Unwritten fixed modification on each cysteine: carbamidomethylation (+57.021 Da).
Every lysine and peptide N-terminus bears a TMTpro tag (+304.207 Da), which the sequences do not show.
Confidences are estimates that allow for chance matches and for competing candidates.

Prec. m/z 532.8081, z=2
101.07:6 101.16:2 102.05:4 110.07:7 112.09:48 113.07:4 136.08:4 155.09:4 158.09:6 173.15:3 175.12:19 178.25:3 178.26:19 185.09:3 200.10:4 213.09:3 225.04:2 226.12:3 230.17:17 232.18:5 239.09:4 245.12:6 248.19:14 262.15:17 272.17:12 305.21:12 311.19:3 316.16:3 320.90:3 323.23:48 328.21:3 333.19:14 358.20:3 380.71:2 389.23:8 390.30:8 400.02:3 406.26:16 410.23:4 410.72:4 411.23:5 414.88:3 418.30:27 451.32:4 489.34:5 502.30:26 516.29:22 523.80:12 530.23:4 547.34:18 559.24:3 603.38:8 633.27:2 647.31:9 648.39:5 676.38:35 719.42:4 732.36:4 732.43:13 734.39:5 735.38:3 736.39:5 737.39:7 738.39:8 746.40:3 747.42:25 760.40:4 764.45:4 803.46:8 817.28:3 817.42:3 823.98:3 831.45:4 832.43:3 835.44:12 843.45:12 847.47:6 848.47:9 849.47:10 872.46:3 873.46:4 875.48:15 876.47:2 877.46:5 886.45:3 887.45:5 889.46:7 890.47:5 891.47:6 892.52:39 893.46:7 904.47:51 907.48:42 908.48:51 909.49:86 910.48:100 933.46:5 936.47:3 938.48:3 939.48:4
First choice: IANEASR, 90%
Monoisotopic mass: 1063.5947 Da; Share of listed intensity explained: 19%; Bond coverage: 6 of 6; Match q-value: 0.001; Taxon: Mus musculus; Order not fixed by the main ion series: none
Fragment matches:
- y1, 175.12
- y2, 262.15
- y3, 333.19
- y6, 647.31
- b1, 418.30
- b2, 489.34
- b3, 603.38
- b5, 803.46
- y1-NH3, 158.09
- y2-NH3, 245.12
- y3-NH3, 316.16
- y5-NH3, 559.24
- b6-NH3, 873.46
- a1, 390.30
- parent-H2O++, 523.80
- imm E, 102.05
- imm R-NH3, 112.09
- cleaved tag, 305.21

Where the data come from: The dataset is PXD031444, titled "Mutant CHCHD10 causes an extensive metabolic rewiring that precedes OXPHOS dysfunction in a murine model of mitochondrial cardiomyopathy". Sample source (organism): Mus musculus. The sample: material: heart. Peptides were produced with trypsin as the protease. Acquisition: HCD on Orbitrap Fusion Lumos.